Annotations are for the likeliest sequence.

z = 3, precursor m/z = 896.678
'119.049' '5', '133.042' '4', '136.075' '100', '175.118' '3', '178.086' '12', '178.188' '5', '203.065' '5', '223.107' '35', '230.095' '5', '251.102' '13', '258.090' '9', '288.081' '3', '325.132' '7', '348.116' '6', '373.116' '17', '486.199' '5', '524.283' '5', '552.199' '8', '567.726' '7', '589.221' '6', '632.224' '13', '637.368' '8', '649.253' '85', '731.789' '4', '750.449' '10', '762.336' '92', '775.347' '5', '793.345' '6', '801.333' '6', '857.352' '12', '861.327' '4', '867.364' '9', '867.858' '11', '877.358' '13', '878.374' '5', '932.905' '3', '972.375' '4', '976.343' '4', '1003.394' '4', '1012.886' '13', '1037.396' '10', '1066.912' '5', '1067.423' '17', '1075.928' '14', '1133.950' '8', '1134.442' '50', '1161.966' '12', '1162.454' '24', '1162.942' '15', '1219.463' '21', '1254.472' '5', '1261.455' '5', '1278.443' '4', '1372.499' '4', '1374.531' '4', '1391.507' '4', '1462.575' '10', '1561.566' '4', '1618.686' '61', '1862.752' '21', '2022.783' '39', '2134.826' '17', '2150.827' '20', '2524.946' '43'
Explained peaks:
175.118	y1 +R
552.199	y4 +C[Carbamidomethyl]C[Carbamidomethyl]G
649.253	y5 +P
325.132	y5 2+
762.336	y6 +L
877.358	y7 +D
1037.396	y8 +C[Carbamidomethyl]
1134.442	y9 +P
567.726	y9 2+
1462.575	y13
731.789	y13 2+
1618.686	y14 +R
867.364	y15 2+ +D
1862.752	y16 +E
2022.783	y17 +C[Carbamidomethyl]
2150.827	y18 +Q
1075.928	y18 2+
1219.463	y21 2+ +DGD
2524.946	y22 +S
251.102	b2 +YS
632.224	y5-NH3
1261.455	y11-NH3
801.333	y14-NH3 2+
1003.394	y17-NH3 2+
1066.912	y18-H2O 2+
1067.423	y18-NH3 2+
1254.472	y22-NH3 2+
348.116	b3-H2O
223.107	a2
203.065	internal SD
230.095	internal PC[Carbamidomethyl]-CO
258.090	internal PC[Carbamidomethyl]
288.081	internal DGD
373.116	internal PC[Carbamidomethyl]D
486.199	internal PC[Carbamidomethyl]DL
133.042	imm(C(cam))
136.075	imm(Y)
867.858	y15 2+ 13C
Rank 1: YSDGDQC[Carbamidomethyl]EDRPSGSPC[Carbamidomethyl]DLPC[Carbamidomethyl]C[Carbamidomethyl]GR 0.99
Matched intensity: 80%; Bond coverage: 15 of 22; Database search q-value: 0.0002; Neutral mass: 2687.012 Da; Residues whose order the peaks leave open: D3-D5, P11-S14, C20-G22

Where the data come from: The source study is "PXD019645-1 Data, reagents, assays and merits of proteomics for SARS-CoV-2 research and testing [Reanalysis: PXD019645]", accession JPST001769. Enzymatic digestion was performed using trypsin. Mass spectrometer: Orbitrap Fusion Lumos.